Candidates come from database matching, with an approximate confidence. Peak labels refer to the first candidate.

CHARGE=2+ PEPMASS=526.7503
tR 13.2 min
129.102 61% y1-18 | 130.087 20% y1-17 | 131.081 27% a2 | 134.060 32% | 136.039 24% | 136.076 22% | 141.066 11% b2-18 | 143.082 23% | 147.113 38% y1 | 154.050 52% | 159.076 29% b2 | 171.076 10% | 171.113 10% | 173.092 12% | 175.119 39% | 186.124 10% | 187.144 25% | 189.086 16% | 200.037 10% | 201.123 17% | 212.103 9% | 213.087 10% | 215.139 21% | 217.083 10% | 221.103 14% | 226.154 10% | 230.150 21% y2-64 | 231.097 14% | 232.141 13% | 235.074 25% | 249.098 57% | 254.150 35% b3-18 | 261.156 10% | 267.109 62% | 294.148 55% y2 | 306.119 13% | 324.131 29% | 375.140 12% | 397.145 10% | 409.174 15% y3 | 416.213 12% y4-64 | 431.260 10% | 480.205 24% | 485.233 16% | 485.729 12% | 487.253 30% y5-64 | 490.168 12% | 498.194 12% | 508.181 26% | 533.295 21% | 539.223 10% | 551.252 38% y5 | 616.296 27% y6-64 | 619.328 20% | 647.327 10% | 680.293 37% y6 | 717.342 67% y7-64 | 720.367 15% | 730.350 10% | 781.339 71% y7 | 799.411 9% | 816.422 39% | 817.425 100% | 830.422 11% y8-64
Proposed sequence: GTITEAADM(+15.99)K [0.99]
Monoisotopic mass: 1051.4856 Da
Bonds covered: 7 of 9
Neutral mass: 1051.486 Da
Residues the ladder does not order: G1-T2

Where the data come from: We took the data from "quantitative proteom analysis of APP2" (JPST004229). In terms of species, the sample is from Arabidopsis thaliana. The study examines how Rubisco large subunit (RbcL) in Arabidopsis is processed at its N-terminus by chloroplast aminopeptidases (MetAP1C, AMPP2) and the acetyltransferase GNAT7. It asks how disrupting this pathway affects Rubisco assembly, stimulation and stability. This dataset is a quantitative proteome analysis related to AMPP2. Peptides were generated by digestion with trypsin. Fragmentation by HCD; spectra measured on Orbitrap Exploris 480.